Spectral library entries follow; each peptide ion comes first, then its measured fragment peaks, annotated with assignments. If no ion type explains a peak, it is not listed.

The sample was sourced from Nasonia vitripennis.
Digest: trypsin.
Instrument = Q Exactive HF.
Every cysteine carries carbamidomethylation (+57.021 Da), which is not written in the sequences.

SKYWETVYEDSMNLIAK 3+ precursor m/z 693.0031
147.113 342 y1
157.133 100 int. IA-CO
159.091 446 immonium W
185.129 141 int. IA
199.180 252 int. LI-CO
200.139 118 y2-H2O
201.123 299 y2-NH3
216.133 161 b2
218.151 370 y2
227.175 133 int. LI
228.134 101 int. NL
265.118 365 int. YE-CO
293.112 299 int. YE
331.234 254 y3
350.148 119 int. YW
351.201 127 a3
379.196 102 b3
408.140 119 int. YED
444.317 141 y4
446.207 141 int. SMNL
558.362 270 y5
565.273 150 b4
689.403 323 y6
776.432 516 y7
795.364 330 b6
876.431 325 b7-H2O
891.459 999 y8
894.434 565 b7
1002.492 172 y9-H2O
1003.483 136 y9-NH3
1020.499 561 y9
1057.497 123 b8
1165.539 105 y10-H2O
1183.567 448 y10
Confidence: 0.99

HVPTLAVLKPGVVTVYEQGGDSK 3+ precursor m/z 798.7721
201.123 63 int. VT
209.139 999 a2
234.144 107 y2
237.134 947 b2
242.186 71 int. LK
243.108 175 int. QGG
254.150 58 int. PGV
294.181 48 int. PTL-H2O
312.192 52 int. PTL
383.229 153 int. PTLA
463.214 58 y5
482.296 220 int. PTLAV
591.268 64 y6
595.380 194 int. PTLAVL
718.421 56 b7
720.306 55 y7
831.513 84 b8
865.376 77 y8-H2O
883.371 125 y8
1079.589 692 y21²⁺
1083.495 107 y10
1182.559 65 y11
1338.642 54 y13
1435.701 629 y14
1563.805 80 y15
1676.874 54 y16
Confidence: 0.99

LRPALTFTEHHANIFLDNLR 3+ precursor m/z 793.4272
175.119 126 y1
209.103 87 int. HA
253.165 378 b2-NH3
270.191 225 b2
402.245 336 y3
456.247 58 int. LDNL
517.275 73 y4
583.818 196 b10²⁺
606.826 542 y10²⁺
630.356 158 y5
652.344 481 b11²⁺
675.356 243 y11²⁺
687.867 290 b12²⁺
744.885 291 b13²⁺
777.424 456 y6
787.427 274 parent-H2O³⁺
801.429 196 b14²⁺
874.963 63 b15²⁺
890.511 196 y7
914.460 58 y15²⁺
989.018 143 b17²⁺
1001.579 88 a9
1004.550 649 y8
1029.570 682 b9
1046.042 80 b18²⁺
1046.536 124 y18-NH3²⁺
1055.042 362 y18²⁺
1075.586 999 y9
1166.629 741 b10
1212.645 324 y10
Confidence: 0.99

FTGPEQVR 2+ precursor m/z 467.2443
70.066 597 immonium P
72.081 756 immonium V
84.045 226 immonium E-H2O
101.071 226 immonium Q
102.055 148 immonium E
120.081 999 immonium F
158.092 58 y1-NH3
175.119 372 y1
221.127 340 a2
249.122 106 b2
314.674 182 y5²⁺
343.182 65 y6²⁺
402.239 159 y3
531.286 168 y4
628.338 149 y5
685.362 549 y6
786.405 133 y7
Confidence: 0.99

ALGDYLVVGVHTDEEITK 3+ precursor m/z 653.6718
136.075 226 immonium Y
147.112 104 y1
157.133 999 a2
185.128 281 b2
185.165 29 int. LV-CO
213.159 87 int. LV
230.149 30 y2-H2O
242.150 40 b3
248.160 150 y2
249.160 87 int. YL-CO
277.153 91 int. YL
286.139 34 int. LGD
336.118 275 int. GDY
357.175 68 b4
392.182 52 int. DYL
449.202 254 int. LGDY
564.780 82 y10²⁺
614.312 152 y11²⁺
619.330 88 y5
663.841 150 y12²⁺
720.392 111 y13²⁺
734.350 59 y6
835.398 108 y7
887.941 220 y16²⁺
972.459 248 y8
1071.536 39 y9
1128.550 475 y10
1209.619 32 y11-H2O
1227.620 295 y11
1326.684 95 y12
Confidence: 0.99